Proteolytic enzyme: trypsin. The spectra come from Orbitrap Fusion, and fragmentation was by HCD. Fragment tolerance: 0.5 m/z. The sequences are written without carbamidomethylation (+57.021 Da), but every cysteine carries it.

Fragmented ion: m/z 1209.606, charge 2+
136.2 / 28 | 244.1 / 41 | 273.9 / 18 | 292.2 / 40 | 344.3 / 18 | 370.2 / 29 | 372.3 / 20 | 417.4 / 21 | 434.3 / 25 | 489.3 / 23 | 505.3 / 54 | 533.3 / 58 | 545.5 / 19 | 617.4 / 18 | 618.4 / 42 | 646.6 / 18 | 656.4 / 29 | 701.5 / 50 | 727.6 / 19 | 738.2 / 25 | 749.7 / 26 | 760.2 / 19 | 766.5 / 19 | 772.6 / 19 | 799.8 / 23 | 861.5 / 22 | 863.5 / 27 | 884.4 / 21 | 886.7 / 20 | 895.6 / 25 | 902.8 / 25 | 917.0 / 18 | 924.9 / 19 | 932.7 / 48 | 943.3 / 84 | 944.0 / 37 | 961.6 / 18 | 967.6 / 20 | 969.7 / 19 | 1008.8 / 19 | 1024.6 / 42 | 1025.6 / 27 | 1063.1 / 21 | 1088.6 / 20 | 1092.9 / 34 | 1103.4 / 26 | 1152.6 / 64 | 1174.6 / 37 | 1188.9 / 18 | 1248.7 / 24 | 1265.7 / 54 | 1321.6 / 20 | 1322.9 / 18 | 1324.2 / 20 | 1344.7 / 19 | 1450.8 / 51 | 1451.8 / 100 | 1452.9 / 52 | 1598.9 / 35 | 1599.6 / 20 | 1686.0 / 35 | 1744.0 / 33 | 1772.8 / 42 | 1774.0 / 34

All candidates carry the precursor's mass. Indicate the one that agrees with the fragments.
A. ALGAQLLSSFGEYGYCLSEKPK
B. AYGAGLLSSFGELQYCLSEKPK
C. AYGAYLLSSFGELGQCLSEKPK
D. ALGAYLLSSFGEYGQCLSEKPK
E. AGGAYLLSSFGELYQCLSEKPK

The peptide is AYGAGLLSSFGELQYCLSEKPK (B).

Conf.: near certain
Marked peaks: 136.2 = imm(Y), 244.1 = y2, 292.2 = b3, 372.3 = y3, 505.3 = a6, 533.3 = b6, 618.4 = a7, 646.6 = b7, 701.5 = y6, 861.5 = y7, 967.6 = b10, 1024.6 = y8 or b11, 1092.9 = y20++, 1152.6 = y9, 1248.7 = b13-H2O or y10-NH3, 1265.7 = y10, 1451.8 = y12, 1452.9 = y12 M+1, 1598.9 = y13, 1686.0 = y14, 1772.8 = y15, 1774.0 = y15 M+1